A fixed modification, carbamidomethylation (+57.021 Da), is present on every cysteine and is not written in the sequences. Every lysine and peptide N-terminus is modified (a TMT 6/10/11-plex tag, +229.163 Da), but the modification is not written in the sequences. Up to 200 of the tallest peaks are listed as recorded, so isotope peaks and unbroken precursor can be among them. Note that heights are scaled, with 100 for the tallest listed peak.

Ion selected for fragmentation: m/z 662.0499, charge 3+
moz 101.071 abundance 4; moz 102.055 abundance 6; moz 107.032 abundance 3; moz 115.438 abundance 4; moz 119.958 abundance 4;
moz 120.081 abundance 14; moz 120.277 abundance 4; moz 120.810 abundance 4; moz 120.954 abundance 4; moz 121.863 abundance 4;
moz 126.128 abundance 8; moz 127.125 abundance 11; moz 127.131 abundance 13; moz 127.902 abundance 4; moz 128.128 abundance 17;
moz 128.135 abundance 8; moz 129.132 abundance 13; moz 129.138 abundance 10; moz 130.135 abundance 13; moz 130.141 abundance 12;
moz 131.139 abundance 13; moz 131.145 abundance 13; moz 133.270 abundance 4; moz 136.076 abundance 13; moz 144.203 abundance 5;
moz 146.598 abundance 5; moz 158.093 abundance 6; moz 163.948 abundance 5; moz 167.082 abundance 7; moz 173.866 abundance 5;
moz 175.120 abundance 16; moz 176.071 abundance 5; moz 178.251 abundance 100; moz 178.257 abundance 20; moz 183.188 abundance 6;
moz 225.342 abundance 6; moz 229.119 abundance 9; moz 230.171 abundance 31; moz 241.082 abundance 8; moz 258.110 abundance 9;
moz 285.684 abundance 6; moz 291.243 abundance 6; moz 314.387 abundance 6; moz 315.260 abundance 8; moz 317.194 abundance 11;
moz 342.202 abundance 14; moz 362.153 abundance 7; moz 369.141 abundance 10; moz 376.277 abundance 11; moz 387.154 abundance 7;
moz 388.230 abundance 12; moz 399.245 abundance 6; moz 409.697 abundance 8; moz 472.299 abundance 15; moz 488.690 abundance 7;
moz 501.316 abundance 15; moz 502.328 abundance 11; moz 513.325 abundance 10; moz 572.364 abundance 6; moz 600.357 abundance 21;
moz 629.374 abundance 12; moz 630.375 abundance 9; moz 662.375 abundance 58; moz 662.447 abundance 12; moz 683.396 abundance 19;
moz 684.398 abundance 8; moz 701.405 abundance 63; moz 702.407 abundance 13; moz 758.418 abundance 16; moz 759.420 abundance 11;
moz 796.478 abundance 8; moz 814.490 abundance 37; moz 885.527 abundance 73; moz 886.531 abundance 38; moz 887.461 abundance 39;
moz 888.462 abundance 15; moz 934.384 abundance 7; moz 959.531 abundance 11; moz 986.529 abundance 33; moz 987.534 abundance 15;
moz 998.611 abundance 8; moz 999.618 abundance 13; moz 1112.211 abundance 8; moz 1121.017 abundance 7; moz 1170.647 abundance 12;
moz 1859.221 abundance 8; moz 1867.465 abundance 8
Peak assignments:
175.120 → y1
317.194 → y3
388.230 → y4
501.316 → y5
629.374 → y6
758.418 → y7
887.461 → y8
986.529 → y9
1170.647 → y11
472.299 → b2
600.357 → b3
701.405 → b4
814.490 → b5
885.527 → b6
998.611 → b7
158.093 → y1-NH3
683.396 → b4-H2O
796.478 → b5-H2O
315.260 → a1
572.364 → a3
229.119 → internal-VE
258.110 → internal-EQ
342.202 → internal-IVE
369.141 → internal-EEQ-H2O
387.154 → internal-EEQ
101.071 → Imm-Q
102.055 → Imm-E
230.171 → tag ion
126.128 → reporter ion
127.125 → reporter ion
127.131 → reporter ion
128.128 → reporter ion
128.135 → reporter ion
129.132 → reporter ion
129.138 → reporter ion
130.135 → reporter ion
130.141 → reporter ion
131.139 → reporter ion
131.145 → reporter ion
630.375 → y6 M+1
684.398 → b4-H2O M+1
702.407 → b4 M+1
759.420 → y7 M+1
886.531 → b6 M+1
888.462 → y8 M+1
987.534 → y9 M+1
Best match: LEQTLAIVEEQLAAAR - 99%
Elemental formula: C84[13C]4H151N22[15N]O28; Calculated monoisotopic mass: 1983.1203 Da; Backbone bonds with an ion: 13 of 15; Source protein: Helicase (Dhaf_1963, B8FR88); Protein positions: 10-25; Species: Desulfitobacterium hafniense; Residues whose order the peaks leave open: L1-E2

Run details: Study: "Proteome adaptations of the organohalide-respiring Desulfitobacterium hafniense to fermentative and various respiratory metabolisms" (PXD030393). The sample originates from Desulfitobacterium hafniense DCB-2. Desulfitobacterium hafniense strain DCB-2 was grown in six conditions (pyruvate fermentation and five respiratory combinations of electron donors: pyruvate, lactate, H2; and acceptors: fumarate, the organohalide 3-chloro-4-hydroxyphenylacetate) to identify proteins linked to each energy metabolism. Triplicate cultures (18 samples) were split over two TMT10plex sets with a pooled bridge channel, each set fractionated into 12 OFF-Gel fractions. Experimental condition: strain: DCB-2; material: cells; extract: OFF-Gel peptide fraction; fraction: 01. Protease: trypsin. The instrument was Orbitrap Fusion Lumos, and the fragmentation method was HCD.